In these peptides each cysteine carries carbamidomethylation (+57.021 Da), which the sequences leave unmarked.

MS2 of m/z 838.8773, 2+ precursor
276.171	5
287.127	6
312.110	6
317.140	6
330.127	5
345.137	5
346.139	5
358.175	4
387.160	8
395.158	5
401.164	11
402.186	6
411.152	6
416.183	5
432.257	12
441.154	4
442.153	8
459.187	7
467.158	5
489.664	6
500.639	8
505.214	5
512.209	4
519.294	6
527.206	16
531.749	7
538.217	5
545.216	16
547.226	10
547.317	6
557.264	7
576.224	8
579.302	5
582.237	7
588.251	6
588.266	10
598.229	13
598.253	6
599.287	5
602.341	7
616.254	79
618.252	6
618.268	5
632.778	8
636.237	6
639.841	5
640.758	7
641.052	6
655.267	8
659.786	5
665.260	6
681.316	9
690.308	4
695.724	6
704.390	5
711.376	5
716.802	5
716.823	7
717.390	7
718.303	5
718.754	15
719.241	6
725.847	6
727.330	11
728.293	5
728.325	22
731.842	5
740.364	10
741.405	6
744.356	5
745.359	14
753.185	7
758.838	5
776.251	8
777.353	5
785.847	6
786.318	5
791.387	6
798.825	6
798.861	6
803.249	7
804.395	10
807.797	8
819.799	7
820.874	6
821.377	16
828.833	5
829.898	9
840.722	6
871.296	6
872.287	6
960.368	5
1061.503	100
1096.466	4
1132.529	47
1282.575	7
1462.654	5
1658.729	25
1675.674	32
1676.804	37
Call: SQEEAAPCSPTSSLGR, probable
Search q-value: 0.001
Residues whose order the peaks leave open: S1-E3, E4-A5, P7-S9, P10-T11, S13-R16
Annotation:
432.257 y(4)
519.294 y(5)
717.390 y(7)
1061.503 y(10)
1132.529 y(11)
345.137 b(3)
545.216 b(5)
616.254 b(6)
960.368 b(9)
527.206 b(5)-H2O
598.253 b(6)-H2O
317.140 a(3)
330.127 internal EEA
401.164 internal EEAA

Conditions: The biological material was derived from Rattus norvegicus. The study asks how astrocyte degeneration versus dopaminergic neuron degeneration differently changes the microglial proteome in the rat substantia nigra. Rats received sham or 6-OHDA lesions of the medial forebrain bundle combined with sham or 7-day fluorocitrate infusion into the substantia nigra (four groups). Microglia were FACS-sorted from the substantia nigra for proteomics. Experimental condition: material: microglia sorted from substantia nigra; extract: tryptic peptides (SP3). The proteins were cleaved with trypsin. What were the spectra measured on? timsTOF Pro 2.